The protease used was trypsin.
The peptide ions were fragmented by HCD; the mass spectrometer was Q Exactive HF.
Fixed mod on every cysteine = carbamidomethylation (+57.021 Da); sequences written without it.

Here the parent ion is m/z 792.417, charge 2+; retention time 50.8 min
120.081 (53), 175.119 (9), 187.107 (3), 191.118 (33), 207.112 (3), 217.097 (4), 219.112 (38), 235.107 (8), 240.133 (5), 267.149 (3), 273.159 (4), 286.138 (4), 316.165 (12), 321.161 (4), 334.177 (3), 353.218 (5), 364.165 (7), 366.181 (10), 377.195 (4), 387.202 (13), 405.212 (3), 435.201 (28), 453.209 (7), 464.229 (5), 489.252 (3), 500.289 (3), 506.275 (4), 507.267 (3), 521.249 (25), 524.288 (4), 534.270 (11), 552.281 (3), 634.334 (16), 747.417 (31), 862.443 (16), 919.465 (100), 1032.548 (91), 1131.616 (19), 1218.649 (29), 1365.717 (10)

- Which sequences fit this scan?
  AFFSVLGDLLGSAMR
Est. probability: 0.99
Runners-up: n/a

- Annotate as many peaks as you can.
  120.08: F immonium, 175.12: y1, 187.11: SV internal, 191.12: a2, 207.11: FS-CO internal, 217.10: FS-H2O internal, 219.11: b2, 235.11: FS internal, 286.14: LGD internal, 316.17: FSV-H2O internal, 334.18: FSV internal, 366.18: b3, 377.20: y3, 435.20: b4-H2O, 453.21: b4, 464.23: y4, 521.25: y5, 524.29: a5, 534.27: b5-H2O, 552.28: b5, 634.33: y6, 747.42: y7, 862.44: y8, 919.47: y9, 1032.55: y10, 1131.62: y11, 1218.65: y12, 1365.72: y13

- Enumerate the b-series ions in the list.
  b2, b3, b4 and b5.

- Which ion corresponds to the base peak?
  m/z 919.465 is assigned as y9, that is, the last 9 residues (GDLLGSAMR), charge 1+.

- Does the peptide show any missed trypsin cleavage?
  No, none.